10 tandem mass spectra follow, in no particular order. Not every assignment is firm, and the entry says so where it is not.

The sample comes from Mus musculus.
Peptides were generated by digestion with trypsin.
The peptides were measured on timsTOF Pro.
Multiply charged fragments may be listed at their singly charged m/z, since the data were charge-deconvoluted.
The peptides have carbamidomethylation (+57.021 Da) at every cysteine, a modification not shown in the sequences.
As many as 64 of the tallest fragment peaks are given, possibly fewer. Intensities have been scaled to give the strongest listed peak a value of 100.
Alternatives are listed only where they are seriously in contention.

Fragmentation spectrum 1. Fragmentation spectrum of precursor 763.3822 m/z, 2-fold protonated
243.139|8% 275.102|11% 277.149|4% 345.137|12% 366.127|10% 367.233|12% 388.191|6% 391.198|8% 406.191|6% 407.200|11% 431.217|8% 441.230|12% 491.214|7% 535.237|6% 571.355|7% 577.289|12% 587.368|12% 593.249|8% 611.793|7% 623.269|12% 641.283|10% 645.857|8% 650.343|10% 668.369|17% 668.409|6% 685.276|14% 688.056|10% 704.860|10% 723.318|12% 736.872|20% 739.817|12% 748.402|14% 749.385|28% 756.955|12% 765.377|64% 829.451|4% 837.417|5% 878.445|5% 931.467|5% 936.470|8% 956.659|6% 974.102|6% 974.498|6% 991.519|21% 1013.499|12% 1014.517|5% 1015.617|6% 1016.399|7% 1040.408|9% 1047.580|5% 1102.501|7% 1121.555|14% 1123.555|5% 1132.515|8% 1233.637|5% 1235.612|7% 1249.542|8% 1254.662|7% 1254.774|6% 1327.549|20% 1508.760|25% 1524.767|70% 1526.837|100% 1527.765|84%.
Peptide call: EYLELEK(+86.04)CLSR (prob. 40%); else none of these (prob. 60%)
Neutral mass: 1524.750 Da
Peak annotations:
b2-H2O 275.102
b3-H2O 388.191
b3 406.191
y6-NH3²⁺ 431.217
b4 535.237
y5 749.385
y6 878.445
y7-NH3 974.498
y7 991.519
y9 1233.637

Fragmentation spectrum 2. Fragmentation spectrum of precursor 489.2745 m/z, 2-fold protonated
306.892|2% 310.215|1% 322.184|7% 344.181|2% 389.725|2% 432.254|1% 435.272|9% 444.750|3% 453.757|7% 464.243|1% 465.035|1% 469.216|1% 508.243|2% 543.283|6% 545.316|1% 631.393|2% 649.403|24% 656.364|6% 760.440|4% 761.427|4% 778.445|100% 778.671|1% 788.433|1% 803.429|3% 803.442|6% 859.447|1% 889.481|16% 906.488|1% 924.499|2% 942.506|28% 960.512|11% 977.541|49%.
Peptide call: AQEK(+86.04)LFR (prob. 90%)
Molecular formula: C44H72N12O13; Mass error: +0.3 ppm; Neutral mass: 976.534 Da; Residues whose order the peaks leave open: none
Peak annotations:
y2 322.184
internal EK(+86.04) 344.181
y5²⁺ 389.725
y3 435.272
y6-H2O²⁺ 444.750
y6²⁺ 453.757
b4 543.283
y4-H2O 631.393
y4 649.403
b5 656.364
y5-H2O 760.440
y5-NH3 761.427
y5 778.445
b6 803.429
y6-NH3 889.481
y6 906.488
precursor 977.541

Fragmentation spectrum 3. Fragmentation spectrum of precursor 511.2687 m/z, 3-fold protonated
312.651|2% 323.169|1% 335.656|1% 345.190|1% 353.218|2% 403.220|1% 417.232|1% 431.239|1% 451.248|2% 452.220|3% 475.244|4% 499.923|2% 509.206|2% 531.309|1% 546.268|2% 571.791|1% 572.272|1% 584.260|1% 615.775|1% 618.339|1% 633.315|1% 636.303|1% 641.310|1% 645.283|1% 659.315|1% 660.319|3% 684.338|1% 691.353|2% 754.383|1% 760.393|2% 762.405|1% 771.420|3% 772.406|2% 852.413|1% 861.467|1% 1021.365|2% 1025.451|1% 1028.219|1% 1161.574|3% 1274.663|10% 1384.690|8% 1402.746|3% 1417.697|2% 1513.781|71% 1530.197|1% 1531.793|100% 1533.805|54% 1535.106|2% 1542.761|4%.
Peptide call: EKLQCLK(+86.04)DFHK (prob. 40%); else none of these (prob. 60%)
Neutral mass: 1530.784 Da
Peak annotations:
b3-H2O 353.218
y3 431.239
y4 546.268
b5-H2O 641.310
b5 659.315
b10-H2O²⁺ 684.338
b6-H2O 754.383
y5 760.393
b6 772.406
y8 1161.574
y9 1274.663
y10 1402.746
precursor 1531.793

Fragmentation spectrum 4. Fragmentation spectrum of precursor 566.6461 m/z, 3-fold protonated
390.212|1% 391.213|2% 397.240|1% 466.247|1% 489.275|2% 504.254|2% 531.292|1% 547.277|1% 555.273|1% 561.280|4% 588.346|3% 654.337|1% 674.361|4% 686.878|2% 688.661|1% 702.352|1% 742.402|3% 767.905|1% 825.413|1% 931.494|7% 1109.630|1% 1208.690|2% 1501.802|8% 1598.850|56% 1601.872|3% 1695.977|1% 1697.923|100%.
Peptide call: VPETNILGK(+72.02)IGHGYK (prob. 90%)
Molecular formula: C77H124N20O23; Mass error: +1.0 ppm; Neutral mass: 1696.916 Da; Residues whose order the peaks leave open: T4-I6, G8-K9, H12-K15
Peak annotations:
y8²⁺ 466.247
y4 504.254
internal PETNI 555.273
y5 561.280
b6 654.337
y6 674.361
y12²⁺ 686.878
y13-H2O²⁺ 742.402
b14-NH3²⁺ 767.905
y8 931.494
y13 1501.802
y14 1598.850
precursor 1697.923

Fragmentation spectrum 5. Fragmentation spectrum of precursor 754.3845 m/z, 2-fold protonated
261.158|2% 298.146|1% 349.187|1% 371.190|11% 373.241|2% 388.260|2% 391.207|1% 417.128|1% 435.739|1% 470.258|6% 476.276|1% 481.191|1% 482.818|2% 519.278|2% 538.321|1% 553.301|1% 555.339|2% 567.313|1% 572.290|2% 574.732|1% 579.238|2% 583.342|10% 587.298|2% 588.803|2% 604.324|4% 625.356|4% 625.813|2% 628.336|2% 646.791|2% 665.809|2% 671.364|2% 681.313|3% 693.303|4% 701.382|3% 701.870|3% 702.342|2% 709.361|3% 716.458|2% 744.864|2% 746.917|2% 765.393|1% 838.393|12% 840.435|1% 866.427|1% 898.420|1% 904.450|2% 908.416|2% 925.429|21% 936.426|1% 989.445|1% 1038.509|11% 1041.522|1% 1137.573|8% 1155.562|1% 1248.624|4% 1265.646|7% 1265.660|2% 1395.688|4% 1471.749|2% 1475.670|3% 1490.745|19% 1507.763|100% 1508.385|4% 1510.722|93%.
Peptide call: LEQVLSSM(+15.99)K(+86.04)ENK (prob. 85%); else none of these (prob. 15%)
Molecular formula: C63H110N16O24S; Mass error: -3.7 ppm; Neutral mass: 1506.754 Da; Residues whose order the peaks leave open: L1-E2, S7-M8, K9-E10, N11-K12
Peak annotations:
y2 261.158
b3 371.190
b4 470.258
b5 583.342
y4-NH3 587.298
y4 604.324
y6 838.393
b8 904.450
y7-NH3 908.416
y7 925.429
y8 1038.509
y9 1137.573
y10-NH3 1248.624
y10 1265.646
precursor 1507.763

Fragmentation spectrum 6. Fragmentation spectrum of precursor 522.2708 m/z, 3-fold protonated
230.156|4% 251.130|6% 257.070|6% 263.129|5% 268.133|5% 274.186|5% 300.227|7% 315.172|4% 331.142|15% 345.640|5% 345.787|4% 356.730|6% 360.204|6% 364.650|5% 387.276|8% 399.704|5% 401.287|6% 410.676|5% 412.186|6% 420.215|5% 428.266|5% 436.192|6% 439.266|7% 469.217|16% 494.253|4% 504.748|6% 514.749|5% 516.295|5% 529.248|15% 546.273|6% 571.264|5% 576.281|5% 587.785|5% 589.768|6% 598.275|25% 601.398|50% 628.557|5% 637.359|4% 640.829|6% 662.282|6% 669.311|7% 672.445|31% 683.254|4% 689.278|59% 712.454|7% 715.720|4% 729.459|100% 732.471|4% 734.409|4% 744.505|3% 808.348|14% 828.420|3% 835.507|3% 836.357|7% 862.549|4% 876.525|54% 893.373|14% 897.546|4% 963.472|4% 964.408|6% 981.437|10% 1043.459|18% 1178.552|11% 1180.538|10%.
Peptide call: REGWCFGAK(+86.04)LVR (prob. 90%)
Molecular formula: C70H109N21O18S; Mass error: -4.8 ppm; Neutral mass: 1563.791 Da; Residues whose order the peaks leave open: R1-W4, V11-R12
Peak annotations:
y2 274.186
a3 315.172
y3 387.276
b4 529.248
b9²⁺ 589.768
y4 601.398
y5 672.445
b5 689.278
y6 729.459
a6 808.348
b6 836.357
y7 876.525
b7 893.373
b8 964.408
b9 1178.552

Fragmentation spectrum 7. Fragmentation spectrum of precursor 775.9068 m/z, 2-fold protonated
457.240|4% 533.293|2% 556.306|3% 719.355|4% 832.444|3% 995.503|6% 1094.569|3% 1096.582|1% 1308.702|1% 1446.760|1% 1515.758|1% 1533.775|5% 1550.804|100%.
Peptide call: NQK(+86.04)VYIGEEEKK (prob. 40%); else none of these (prob. 60%)
Neutral mass: 1549.799 Da
Peak annotations:
b3 457.240
y4 533.293
b4 556.306
y6 719.355
y8 995.503
y9 1094.569
y10 1308.702
precursor 1550.804

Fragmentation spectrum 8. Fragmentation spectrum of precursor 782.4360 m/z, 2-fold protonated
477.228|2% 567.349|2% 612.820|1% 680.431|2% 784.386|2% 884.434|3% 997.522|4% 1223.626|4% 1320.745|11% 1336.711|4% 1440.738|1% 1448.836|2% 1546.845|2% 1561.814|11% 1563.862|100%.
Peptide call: DKPLIIYK(+86.04)N(+0.98)GTSK (prob. 40%); else none of these (prob. 60%)
Neutral mass: 1562.857 Da
Peak annotations:
b5 567.349
b6 680.431
y7 884.434
y8 997.522
y11 1320.745
y12 1448.836
precursor 1563.862

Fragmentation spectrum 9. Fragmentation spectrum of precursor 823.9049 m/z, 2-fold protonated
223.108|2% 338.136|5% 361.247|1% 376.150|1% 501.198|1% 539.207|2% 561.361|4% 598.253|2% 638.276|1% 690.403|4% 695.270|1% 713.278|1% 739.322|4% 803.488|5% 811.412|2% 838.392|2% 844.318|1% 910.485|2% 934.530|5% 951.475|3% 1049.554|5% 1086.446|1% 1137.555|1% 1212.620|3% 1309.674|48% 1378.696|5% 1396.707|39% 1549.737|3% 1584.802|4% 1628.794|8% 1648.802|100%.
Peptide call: SYSPYDMLESIK(+86.04)K (prob. 90%)
Molecular formula: C74H115N15O25S; Mass error: +2.6 ppm; Neutral mass: 1645.795 Da; Residues whose order the peaks leave open: S1-Y2, S10-I11, K12-K13
Peak annotations:
a2 223.108
b3 338.136
y2 361.247
internal PYD 376.150
y4 561.361
b5 598.253
y5 690.403
b6-H2O 695.270
b6 713.278
y6 803.488
b7 844.318
y7 934.530
y8 1049.554
b9 1086.446
y9 1212.620
y10 1309.674
y11-H2O 1378.696
y11 1396.707

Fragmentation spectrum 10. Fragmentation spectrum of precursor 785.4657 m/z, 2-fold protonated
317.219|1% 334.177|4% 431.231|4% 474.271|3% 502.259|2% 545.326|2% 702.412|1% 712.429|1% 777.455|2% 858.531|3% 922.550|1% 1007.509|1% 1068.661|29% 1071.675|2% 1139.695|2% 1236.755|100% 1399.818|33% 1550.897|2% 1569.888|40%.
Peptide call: GLYPAPLK(+72.02)IIDAVK (prob. 75%); else none of these (prob. 25%)
Neutral mass: 1568.917 Da
Peak annotations:
y3 317.219
b3 334.177
b4 431.231
a5 474.271
b5 502.259
y5 545.326
y7 858.531
y9 1068.661
y10 1139.695
y11 1236.755
y12 1399.818